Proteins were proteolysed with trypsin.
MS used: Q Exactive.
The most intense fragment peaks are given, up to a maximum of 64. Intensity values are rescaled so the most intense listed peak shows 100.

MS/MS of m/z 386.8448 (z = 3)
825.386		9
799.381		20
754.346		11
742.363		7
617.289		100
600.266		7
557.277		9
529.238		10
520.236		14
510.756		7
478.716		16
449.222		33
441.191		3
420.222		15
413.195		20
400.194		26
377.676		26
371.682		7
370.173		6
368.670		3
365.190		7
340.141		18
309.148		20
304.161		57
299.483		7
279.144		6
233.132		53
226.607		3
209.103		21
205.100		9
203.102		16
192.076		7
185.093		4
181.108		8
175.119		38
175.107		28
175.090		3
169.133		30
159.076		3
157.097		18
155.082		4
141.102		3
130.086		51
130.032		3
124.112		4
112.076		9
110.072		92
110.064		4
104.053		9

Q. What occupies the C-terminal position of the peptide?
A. R, that is, arginine.

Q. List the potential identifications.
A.
* TTMAHPTDER (very high, 99%)

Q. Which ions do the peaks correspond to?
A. y1 (175.119) | y2 (304.161) | y4 (520.236) | y5 (617.289) | y5 2+ (309.148) | y6 (754.346) | y6 2+ (377.676) | y7 (825.386) | y7 2+ (413.195) | y8 2+ (478.716) | y9 2+ (529.238) | b2 (203.102) | y5-NH3 (600.266) | y6-H2O 2+ (368.670) | b2-H2O (185.093) | a2 (175.107) | AH-CO internal (181.108) | AH internal (209.103) | MAH internal (340.141) | TMAH internal (441.191) | immonium M (104.053) | immonium H (110.072)

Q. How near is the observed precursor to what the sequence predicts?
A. With a calculated m/z of 386.8451, the error comes to -0.8 ppm.

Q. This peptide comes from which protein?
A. A-kinase anchor protein SPHKAP (Sphkap, Q6NSW3), residues 687 to 696.

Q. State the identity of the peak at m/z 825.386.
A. The peak at m/z 825.386 belongs to y7, i.e. the last 7 residues (AHPTDER), charge 1+.